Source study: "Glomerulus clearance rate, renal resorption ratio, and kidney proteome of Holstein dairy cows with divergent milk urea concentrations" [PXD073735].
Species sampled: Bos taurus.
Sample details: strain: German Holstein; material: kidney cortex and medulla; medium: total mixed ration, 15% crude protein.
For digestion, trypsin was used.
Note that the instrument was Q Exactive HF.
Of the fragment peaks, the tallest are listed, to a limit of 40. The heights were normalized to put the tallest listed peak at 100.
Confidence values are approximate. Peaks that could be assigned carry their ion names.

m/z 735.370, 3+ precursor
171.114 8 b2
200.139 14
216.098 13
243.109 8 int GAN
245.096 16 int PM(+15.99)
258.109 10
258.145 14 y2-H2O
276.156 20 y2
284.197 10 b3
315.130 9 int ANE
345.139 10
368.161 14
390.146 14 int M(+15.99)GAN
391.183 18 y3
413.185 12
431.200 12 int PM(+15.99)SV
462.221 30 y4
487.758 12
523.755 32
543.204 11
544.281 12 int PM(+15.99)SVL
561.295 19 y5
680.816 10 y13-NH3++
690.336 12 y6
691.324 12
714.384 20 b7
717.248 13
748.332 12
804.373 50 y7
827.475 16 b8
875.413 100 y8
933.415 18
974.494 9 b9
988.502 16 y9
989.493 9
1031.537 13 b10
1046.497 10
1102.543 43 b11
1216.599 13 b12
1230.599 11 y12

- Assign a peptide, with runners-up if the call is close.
  LGIPM(+15.99)SVLM(+15.99)GANIANEVADEK, 99%